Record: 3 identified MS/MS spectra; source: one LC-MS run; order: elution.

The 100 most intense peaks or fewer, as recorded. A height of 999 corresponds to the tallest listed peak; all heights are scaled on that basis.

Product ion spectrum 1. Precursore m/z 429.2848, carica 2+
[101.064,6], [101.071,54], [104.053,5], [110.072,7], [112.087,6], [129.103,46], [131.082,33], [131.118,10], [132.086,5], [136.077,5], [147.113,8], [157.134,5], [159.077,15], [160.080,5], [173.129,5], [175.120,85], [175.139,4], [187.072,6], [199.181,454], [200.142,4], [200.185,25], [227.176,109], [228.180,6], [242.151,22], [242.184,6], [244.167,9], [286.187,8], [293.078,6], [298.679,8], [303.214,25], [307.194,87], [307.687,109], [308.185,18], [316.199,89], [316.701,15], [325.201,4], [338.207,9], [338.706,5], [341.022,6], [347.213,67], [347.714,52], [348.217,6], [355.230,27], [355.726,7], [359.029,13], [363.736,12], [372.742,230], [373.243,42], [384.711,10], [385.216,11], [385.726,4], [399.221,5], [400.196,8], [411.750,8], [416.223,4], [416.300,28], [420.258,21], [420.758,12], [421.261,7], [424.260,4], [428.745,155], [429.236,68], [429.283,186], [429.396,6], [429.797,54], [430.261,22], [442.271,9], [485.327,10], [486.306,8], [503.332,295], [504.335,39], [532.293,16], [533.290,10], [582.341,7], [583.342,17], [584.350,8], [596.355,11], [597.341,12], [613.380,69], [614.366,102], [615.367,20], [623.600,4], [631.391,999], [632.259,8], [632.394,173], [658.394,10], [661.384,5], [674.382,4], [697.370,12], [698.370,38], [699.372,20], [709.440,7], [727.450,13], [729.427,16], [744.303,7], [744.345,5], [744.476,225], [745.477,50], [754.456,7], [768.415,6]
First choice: IIQSLKR (99%)
Calculated monoisotopic mass: 856.5494 Da
Error: +6.5 ppm
Matched intensity: 78%
Bonds covered: 6 of 6
Observed mass: 856.555 Da
Interpreted peaks:
y1 175.120
y2 303.214
y3 416.300
y4 503.332
y5 631.391
y5(2+) 316.199
y6 744.476
y6(2+) 372.742
b2 227.176
b4 442.271
y2-17 286.187
y4-17 486.306
y5-18 613.380
y5-17 614.366
y5-18(2+) 307.194
y5-17(2+) 307.687
y6-17 727.450
y6-18(2+) 363.736
b3-17 338.207
b4-18 424.260
a2 199.181
precursor(2+) 429.283
IQ internal 242.151
Q immonium 101.071
R-17 immonium 112.087
a2 13C 200.185
b2 13C 228.180
y5(2+) 13C 316.701
y6(2+) 13C 373.243
y4 13C 504.335
y5-17 13C 615.367
y5 13C 632.394
y6 13C 745.477

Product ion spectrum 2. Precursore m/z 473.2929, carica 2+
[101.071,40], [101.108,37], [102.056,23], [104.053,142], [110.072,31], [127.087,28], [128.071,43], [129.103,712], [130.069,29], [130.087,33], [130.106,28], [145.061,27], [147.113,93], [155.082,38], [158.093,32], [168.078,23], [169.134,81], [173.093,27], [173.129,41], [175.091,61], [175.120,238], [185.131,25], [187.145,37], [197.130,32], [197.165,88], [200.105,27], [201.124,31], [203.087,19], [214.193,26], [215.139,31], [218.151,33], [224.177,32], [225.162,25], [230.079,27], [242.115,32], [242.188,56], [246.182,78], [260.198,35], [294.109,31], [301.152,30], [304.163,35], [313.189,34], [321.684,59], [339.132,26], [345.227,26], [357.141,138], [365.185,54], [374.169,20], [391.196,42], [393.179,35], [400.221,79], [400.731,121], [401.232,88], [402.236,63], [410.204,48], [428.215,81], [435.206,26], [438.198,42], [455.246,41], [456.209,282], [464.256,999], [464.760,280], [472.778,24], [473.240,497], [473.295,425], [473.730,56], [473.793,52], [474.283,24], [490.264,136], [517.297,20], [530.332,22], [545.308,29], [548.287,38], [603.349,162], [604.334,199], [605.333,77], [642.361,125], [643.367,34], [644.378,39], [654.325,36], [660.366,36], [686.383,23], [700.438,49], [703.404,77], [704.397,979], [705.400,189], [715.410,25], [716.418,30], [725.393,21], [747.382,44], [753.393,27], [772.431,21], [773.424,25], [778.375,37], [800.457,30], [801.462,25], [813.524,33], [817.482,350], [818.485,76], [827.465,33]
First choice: KITIVTDR (99%)
Calculated monoisotopic mass: 944.5655 Da
Error: +6.1 ppm
Matched intensity: 34%
Bonds covered: 6 of 7
Observed mass: 944.571 Da
Interpreted peaks:
y1 175.120
y3 391.196
y4 490.264
y5 603.349
y6 704.397
y7 817.482
b2 242.188
y1-17 158.093
y3-17 374.169
y6-18 686.383
y7-17 800.457
y7-17(2+) 400.731
b2-18 224.177
b2-17 225.162
a1 101.108
a2 214.193
precursor(2+) 473.295
y7-17(2+) 13C 401.232
precursor(2+) 13C 473.793
y6 13C 705.400
y7-17 13C 801.462
y7 13C 818.485

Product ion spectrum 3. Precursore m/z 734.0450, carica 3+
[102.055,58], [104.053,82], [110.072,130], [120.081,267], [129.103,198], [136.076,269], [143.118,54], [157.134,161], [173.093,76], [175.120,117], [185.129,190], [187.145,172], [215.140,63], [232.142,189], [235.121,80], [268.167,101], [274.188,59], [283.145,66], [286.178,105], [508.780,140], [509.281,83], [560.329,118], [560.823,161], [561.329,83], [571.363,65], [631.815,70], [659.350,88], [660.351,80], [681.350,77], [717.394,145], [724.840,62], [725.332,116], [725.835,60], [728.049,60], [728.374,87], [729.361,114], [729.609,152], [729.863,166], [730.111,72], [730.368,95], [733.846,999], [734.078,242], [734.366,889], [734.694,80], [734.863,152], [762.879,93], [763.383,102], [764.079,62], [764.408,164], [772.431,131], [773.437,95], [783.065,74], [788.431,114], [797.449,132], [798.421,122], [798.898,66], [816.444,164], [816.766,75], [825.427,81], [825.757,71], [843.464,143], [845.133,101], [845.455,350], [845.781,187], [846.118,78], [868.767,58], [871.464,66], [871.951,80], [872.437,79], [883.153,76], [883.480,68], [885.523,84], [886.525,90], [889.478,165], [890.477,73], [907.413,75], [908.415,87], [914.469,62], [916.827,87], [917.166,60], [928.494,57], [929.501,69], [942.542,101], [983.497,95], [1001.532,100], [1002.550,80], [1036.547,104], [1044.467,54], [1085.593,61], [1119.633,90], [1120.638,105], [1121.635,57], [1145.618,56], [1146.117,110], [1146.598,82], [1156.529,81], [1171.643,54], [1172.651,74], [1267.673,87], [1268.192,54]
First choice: TGYHTLGLASYFTAGEKEVR (90%)
Calculated monoisotopic mass: 2199.0960 Da
Error: +7.8 ppm
Matched intensity: 16%
Bonds covered: 8 of 19
Observed mass: 2199.113 Da
Interpreted peaks:
y1 175.120
y2 274.188
y6 717.394
y7 788.431
y8 889.478
y9 1036.547
y16(2+) 871.464
y18(3+) 681.350
b8-18 825.427
b10-18 983.497
precursor-17(3+) 728.374
E immonium 102.055
H immonium 110.072
F immonium 120.081
Y immonium 136.076
y8 13C 890.477
Likely also present: LATLSGVAITRYPNQPEPHLILQADGR (4+), giving b2 185.129, y2 232.142, b3 286.178, y6 659.350, y7 772.431, y8 885.523, y10 1119.633

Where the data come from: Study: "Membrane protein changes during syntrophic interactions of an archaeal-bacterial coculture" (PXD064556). The study covers Nitratidesulfovibrio vulgaris str. Hildenborough and Methanococcus maripaludis S2. Conditions of this sample: material: whole cells; medium: CCMA medium, anaerobic, 37 °C; time: stationary phase. The enzyme used for digestion was trypsin. These are HCD spectra acquired on Orbitrap Exploris 480.